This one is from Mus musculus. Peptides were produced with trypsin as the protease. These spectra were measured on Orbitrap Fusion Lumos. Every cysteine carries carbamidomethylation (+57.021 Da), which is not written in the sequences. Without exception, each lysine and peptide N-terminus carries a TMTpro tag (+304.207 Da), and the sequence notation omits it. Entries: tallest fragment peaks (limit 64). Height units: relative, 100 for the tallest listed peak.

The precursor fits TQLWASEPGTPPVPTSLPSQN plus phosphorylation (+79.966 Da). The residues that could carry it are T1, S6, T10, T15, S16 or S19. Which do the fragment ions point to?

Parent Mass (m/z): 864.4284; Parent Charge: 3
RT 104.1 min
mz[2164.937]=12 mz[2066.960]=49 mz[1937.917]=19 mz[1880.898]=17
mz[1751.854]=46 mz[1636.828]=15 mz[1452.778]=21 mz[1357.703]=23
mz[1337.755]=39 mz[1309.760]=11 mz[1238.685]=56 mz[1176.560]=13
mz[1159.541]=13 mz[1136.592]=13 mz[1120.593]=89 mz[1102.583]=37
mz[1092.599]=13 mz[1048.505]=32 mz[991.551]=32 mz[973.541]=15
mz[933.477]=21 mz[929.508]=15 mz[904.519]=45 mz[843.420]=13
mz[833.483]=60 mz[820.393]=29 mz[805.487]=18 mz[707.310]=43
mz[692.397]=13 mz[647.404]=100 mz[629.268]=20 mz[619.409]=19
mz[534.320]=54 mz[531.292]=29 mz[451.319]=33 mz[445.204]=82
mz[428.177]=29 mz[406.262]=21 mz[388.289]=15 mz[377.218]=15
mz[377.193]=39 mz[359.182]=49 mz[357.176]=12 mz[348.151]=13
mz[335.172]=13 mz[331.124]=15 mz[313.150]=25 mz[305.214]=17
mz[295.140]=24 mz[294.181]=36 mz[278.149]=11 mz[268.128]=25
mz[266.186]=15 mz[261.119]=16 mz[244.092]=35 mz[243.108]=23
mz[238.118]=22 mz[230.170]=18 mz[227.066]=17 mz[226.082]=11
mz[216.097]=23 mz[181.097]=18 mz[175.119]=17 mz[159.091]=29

The evidence from b6 at 991.551 and b7 at 1120.593 fits T10 and not S6. The observation of y8 at 843.420 and y11 at 1136.592 is consistent with T10 and inconsistent with T15. Agreement with y8 at 843.420 and y11 at 1136.592 is found for T10 but not for S16. Localized to T10: TQLWASEPGT[+79.9663]PPVPTSLPSQN.

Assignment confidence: confident
Fragment assignments: 159.091 (Imm-W), 216.097 (int. SQ), 243.108 (y2-18), 244.092 (y2-17), 261.119 (y2), 294.181 (int. PPV), 295.140 (int. PSQ-18), 305.214 (whole tag), 313.150 (int. PSQ), 331.124 (y3-17), 348.151 (y3), 406.262 (b1), 428.177 (y4-17), 445.204 (y4), 534.320 (b2), 619.409 (a3), 629.268 (int. PGT[+79.9663]PPV), 647.404 (b3), 805.487 (a4), 833.483 (b4), 843.420 (y8), 904.519 (b5), 973.541 (b6-18), 991.551 (b6), 1092.599 (a7), 1102.583 (b7-18), 1120.593 (b7), 1136.592 (y11), 1357.703 (b10-98)